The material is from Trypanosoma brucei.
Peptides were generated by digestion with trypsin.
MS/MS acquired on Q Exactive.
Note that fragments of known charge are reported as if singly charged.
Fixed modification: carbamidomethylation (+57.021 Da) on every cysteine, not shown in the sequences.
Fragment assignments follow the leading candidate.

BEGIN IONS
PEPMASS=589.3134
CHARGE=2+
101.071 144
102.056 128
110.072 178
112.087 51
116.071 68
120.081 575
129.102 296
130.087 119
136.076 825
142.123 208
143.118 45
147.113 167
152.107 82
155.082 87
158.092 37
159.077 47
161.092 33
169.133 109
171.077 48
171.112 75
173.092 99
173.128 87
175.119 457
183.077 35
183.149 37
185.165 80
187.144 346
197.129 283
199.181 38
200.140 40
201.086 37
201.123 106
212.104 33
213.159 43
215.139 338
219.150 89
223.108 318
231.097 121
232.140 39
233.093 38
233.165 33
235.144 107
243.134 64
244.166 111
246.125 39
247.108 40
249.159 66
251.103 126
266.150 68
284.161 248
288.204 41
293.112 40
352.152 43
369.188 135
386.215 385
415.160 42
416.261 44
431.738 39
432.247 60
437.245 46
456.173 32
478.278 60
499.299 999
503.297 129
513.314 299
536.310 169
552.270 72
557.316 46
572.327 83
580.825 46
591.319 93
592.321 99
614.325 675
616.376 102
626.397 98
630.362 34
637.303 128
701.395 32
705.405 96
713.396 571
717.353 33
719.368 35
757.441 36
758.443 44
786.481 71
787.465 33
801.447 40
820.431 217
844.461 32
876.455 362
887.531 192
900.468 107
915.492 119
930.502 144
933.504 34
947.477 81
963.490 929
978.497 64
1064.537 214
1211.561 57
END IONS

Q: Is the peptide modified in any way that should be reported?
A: No, none to report.

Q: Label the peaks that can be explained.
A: 112.087 [Imm-R-NH3], 136.076 [Imm-Y], 158.092 [y1-NH3], 175.119 [y1], 187.144 [a2], 197.129 [b2-H2O], 212.104 [internal-PN], 215.139 [b2], 223.108 [internal-SY-CO], 233.093 [internal-SY-H2O], 251.103 [internal-SY], 284.161 [b3-H2O], 352.152 [internal-TSY], 369.188 [y3-NH3], 386.215 [y3], 499.299 [y4], 614.325 [y5], 713.396 [y6], 876.455 [y7], 963.490 [y8], 1064.537 [y9]

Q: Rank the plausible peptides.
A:
- LTSYVDLPNR, very strong

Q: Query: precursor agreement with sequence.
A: The m/z calculates to 589.3142, so the error is -1.4 ppm.

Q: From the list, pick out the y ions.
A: y1, y3, y4, y5, y6, y7, y8 and y9.

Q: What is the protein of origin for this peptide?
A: EF-hand domain-containing protein (Tb03.28C22.770, Q57WB1), residues 45 to 54.

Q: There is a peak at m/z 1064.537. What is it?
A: The peak at m/z 1064.537 comes from y9, that is, the last 9 residues (TSYVDLPNR), charge 1+.